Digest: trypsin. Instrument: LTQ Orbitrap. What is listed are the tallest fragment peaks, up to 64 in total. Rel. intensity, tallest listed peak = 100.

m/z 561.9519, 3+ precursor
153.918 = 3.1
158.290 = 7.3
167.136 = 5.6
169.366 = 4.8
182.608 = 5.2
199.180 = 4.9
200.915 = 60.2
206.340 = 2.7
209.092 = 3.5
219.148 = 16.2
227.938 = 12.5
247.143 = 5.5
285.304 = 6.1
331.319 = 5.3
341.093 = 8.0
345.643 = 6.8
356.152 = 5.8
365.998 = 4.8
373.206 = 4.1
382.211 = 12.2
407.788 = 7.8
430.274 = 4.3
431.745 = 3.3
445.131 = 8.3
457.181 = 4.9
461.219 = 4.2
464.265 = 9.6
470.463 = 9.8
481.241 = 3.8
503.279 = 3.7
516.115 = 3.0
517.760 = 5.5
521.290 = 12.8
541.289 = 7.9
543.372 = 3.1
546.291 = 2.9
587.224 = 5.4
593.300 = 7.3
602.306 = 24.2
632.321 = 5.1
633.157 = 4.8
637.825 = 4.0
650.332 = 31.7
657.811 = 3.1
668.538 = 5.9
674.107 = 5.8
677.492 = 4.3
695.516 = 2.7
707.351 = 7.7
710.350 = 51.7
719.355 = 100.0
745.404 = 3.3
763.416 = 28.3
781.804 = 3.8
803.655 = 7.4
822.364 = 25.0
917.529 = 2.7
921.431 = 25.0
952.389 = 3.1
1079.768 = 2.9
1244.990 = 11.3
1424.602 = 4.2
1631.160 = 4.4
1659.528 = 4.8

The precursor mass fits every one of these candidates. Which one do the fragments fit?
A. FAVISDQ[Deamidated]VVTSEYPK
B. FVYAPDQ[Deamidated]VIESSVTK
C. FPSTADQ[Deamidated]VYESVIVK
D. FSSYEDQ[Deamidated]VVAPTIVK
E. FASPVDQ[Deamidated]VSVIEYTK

Select B (FVYAPDQ[Deamidated]VIESSVTK).

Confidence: probable
Fragment assignments: 521.290 [y(5)] | 650.332 [y(6) +E] | 763.416 [y(7) +I] | 382.211 [y(7)++] | 431.745 [y(8)++ +V] | 602.306 [y(11)++ +PDQ[Deamidated]] | 637.825 [y(12)++ +A] | 719.355 [y(13)++ +Y] | 247.143 [b(2) +FV] | 481.241 [b(4) +YA] | 822.364 [b(7) +PDQ[Deamidated]] | 921.431 [b(8) +V] | 503.279 [y(5)-H2O] | 632.321 [y(6)-H2O] | 745.404 [y(7)-H2O] | 373.206 [y(7)-H2O++] | 593.300 [y(11)-H2O++] | 710.350 [y(13)-H2O++] | 219.148 [a(2)]